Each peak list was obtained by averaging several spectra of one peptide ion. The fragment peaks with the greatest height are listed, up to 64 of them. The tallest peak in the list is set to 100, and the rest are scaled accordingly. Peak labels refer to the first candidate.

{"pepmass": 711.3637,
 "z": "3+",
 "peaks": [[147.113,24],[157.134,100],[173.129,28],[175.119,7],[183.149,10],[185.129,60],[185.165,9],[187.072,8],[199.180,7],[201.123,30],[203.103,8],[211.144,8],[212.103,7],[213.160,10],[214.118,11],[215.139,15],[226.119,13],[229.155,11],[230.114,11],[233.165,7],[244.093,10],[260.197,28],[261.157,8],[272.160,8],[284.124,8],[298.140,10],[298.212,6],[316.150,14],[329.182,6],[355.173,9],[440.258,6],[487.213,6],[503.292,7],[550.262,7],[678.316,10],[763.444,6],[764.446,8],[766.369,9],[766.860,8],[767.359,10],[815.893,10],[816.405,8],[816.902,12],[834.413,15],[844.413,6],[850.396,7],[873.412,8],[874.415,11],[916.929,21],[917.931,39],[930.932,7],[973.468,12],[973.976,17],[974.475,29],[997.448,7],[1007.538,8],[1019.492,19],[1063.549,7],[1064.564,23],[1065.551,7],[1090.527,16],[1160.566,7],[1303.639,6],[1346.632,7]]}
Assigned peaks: 201.123: b2, 173.129: a2, 147.113: y1, 1019.492: y10, 1090.527: y11, 834.413: y8, 214.118: int(GGV), 678.316: y6, 261.157: y2, 272.160: b3, 816.405: y8-H2O, 550.262: y5, 1303.639: y14
Peptide matches:
1. SLATAAGAV[Oxidation]AGGVAGQGVQSAMNK [strong, 90%]
Mods: oxidation on V9
From protein: Outer membrane lipoprotein SlyB (slyB, P0A905)
Location: 85-108
Species: Escherichia coli

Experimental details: Material from Escherichia coli was analysed. Fragmentation was carried out by HCD.